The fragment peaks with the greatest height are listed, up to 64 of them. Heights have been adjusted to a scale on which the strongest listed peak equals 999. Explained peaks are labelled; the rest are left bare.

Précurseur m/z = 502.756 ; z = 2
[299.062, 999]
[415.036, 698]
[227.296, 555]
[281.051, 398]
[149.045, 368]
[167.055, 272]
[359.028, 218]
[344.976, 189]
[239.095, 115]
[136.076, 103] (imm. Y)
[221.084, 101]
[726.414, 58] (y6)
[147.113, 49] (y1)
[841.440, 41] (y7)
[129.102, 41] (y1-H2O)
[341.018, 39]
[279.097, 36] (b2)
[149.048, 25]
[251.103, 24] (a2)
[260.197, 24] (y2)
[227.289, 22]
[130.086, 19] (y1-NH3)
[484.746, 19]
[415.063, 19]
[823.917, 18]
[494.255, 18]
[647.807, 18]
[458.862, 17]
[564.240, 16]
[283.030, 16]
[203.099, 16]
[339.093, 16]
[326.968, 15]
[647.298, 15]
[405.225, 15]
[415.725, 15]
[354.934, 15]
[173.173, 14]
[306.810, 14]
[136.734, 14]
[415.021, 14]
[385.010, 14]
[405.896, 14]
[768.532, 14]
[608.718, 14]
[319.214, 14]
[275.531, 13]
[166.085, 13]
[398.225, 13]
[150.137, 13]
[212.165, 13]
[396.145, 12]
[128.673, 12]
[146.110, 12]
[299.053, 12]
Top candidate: YDVEHTIK
Confidence: uncertain, 55%
Precursor neutral mass: 1003.497 Da

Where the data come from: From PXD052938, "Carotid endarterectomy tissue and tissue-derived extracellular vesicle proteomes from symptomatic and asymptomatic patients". In terms of species, the sample is from Homo sapiens. Peptides were produced with trypsin as the protease. For these measurements the instrument was Orbitrap Exploris 480 and fragmentation was done by HCD.